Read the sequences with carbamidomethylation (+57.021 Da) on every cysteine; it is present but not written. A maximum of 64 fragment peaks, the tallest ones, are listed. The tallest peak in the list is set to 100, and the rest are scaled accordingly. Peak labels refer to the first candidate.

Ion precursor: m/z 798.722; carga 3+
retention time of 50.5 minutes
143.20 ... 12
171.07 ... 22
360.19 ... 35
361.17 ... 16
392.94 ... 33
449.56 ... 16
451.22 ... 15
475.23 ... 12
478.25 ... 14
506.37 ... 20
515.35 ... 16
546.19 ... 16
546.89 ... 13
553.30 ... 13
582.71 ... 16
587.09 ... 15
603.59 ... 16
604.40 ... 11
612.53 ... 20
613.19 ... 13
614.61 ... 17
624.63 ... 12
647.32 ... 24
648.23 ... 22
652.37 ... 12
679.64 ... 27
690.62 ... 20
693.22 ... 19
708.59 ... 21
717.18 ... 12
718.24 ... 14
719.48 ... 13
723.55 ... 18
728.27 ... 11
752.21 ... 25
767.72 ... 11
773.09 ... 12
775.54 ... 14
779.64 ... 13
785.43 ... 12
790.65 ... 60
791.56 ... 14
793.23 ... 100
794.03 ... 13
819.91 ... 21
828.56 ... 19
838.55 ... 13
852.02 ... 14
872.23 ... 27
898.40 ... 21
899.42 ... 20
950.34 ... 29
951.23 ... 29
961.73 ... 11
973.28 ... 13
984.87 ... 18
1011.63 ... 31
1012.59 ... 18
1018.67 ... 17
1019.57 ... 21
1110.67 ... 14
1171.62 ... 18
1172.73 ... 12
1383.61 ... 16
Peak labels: [(360.19, "y(3) +NAR"), (475.23, "y(4) +D"), (546.19, "y(5) +A"), (647.32, "y(6) +T"), (392.94, "y(7)++ +H"), (898.40, "y(8) +N"), (1011.63, "y(9) +I"), (506.37, "y(9)++"), (612.53, "y(11)++ +LV"), (828.56, "y(15)++"), (872.23, "y(16)++ +S"), (1018.67, "y(19)++ +HGV"), (708.59, "y(20)+++ +S"), (143.20, "b(2) +AA"), (553.30, "b(6)"), (652.37, "b(7) +V"), (838.55, "b(9) +SV"), (1171.62, "b(12) +MSD"), (1383.61, "b(14) +LV"), (478.25, "b(5)-H2O"), (1110.67, "y(10) or b(22)++"), (1012.59, "y(9) isotope"), (1172.73, "b(12) isotope")]
Best candidate: AAESHGVSVMSDLVINHTADNAR
Confidence: 0.99
Elemental formula: C98H160N32O36S; Theoretical neutral mass: 2393.1394 Da; Explained intensity: 35%; Protein match: Alpha-1,4-glucan:maltose-1-phosphate maltosyltransferase (glgE, A0A1S1P9N9); Protein positions: 108-130; Taxon: Methylorubrum extorquens; Order not fixed by the main ion series: H5-G6, M10-D12, L13-V14, N21-R23

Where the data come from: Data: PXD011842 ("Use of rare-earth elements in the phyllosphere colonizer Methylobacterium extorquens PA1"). Species: Methylorubrum extorquens PA1. Recorded for this sample: strain: PA1; material: bacterial cells. Proteins were subjected to digestion with trypsin. Recorded with HCD fragmentation (instrument: Orbitrap Fusion). Low-resolution MS/MS; allow 0.5 m/z on fragment masses.